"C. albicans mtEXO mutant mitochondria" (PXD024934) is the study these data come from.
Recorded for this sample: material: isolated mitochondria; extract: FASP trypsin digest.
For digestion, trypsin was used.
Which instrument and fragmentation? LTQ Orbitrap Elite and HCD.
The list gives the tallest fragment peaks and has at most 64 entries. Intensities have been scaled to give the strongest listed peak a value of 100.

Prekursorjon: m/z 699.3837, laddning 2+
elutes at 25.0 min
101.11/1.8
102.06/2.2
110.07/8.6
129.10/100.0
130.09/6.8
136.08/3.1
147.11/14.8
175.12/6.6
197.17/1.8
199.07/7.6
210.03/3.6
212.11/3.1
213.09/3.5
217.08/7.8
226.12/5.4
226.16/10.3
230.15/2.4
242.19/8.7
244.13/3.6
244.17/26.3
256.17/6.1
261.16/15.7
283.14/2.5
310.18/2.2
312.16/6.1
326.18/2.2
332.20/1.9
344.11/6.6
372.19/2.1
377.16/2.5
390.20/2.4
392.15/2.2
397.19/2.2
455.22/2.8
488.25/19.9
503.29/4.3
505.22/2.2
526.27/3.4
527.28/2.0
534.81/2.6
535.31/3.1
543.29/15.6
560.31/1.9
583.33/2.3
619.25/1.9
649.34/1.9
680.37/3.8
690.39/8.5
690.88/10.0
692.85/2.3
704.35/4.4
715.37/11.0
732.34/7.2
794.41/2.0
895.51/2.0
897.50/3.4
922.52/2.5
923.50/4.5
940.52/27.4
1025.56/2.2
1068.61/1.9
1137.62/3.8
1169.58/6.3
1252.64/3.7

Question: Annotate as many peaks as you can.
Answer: 147.11 = y1 +K | 261.16 = y2 +N | 390.20 = y3 +E | 503.29 = y4 +I | 715.37 = y6 +PD | 940.52 = y8 +PK | 1068.61 = y9 +K | 534.81 = y9²⁺ | 217.08 = b2 +ES | 1137.62 = b10 | 129.10 = y1-H2O | 130.09 = y1-NH3 | 244.13 = y2-NH3 | 372.19 = y3-H2O | 199.07 = b2-H2O | 312.16 = b3-H2O | 560.31 = b10-H2O²⁺ | 102.06 = a1 | 690.39 = parent-H2O²⁺ | 680.37 = internal-PKPDIE | 101.11 = immonium K | 535.31 = y9²⁺ M+1

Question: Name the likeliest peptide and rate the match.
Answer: ESLKPKPDIENK
Confidence in the match: probable
Other possibilities: nothing close

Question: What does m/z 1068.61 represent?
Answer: The ion observed at m/z 1068.61 is y9. It represents the last 9 residues (KPKPDIENK), charge 1+.

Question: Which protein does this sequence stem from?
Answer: Pet127p (PET127, A0A1D8PF16), residues 22 to 33.

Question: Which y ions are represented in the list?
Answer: y1, y2, y3, y4, y6, y8 and y9.

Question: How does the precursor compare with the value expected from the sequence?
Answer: The calculated m/z comes out at 699.3854, for an error of -2.4 ppm.